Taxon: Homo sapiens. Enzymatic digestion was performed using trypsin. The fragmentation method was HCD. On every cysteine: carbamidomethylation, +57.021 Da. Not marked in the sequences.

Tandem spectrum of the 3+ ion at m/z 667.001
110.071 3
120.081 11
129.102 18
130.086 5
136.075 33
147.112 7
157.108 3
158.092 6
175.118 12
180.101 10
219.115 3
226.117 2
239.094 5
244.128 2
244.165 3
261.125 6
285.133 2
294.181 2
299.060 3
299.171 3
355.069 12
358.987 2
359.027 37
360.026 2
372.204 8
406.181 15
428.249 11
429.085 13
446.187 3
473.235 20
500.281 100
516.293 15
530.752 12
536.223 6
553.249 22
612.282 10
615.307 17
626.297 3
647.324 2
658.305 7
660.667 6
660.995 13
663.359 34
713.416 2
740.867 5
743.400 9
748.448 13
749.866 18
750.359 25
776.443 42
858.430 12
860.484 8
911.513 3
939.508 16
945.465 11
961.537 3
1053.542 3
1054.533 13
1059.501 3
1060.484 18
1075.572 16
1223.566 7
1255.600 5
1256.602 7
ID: RPYVFIYN[Deamidated]SDKDPVER (prob. 0.99)
PTMs: deamidation on N8
Chemical formula: C91H135N23O28
Intensity explained: 64%
Source protein: Kinesin-like protein KIF1B (KIF1B, O60333)
Position in protein: 1727-1742
Taxon: Homo sapiens
Peak labels: immonium F 120.081 | immonium Y 136.075 | y1-H2O+ 157.108 | y1-NH3+ 158.092 | y1+ 175.118 | int(DK) 244.128 | int(PY) 261.125 | y6++ 372.204 | int(N[Deamidated]SDK) 446.187 | y8++ 473.235 | y4+ 500.281 | b4+ 516.293 | y9++ 530.752 | y10++ 612.282 | y5+ 615.307 | parent-H2O+++ 660.995 | b5+ 663.359 | y6+ 743.400 | a6+ 748.448 | b12++ 750.359 | b6+ 776.443 | y7+ 858.430 | a7+ 911.513 | b7+ 939.508 | y8+ 945.465 | b8+ 1054.533 | y9+ 1060.484 | y10+ 1223.566 | b10+ 1256.602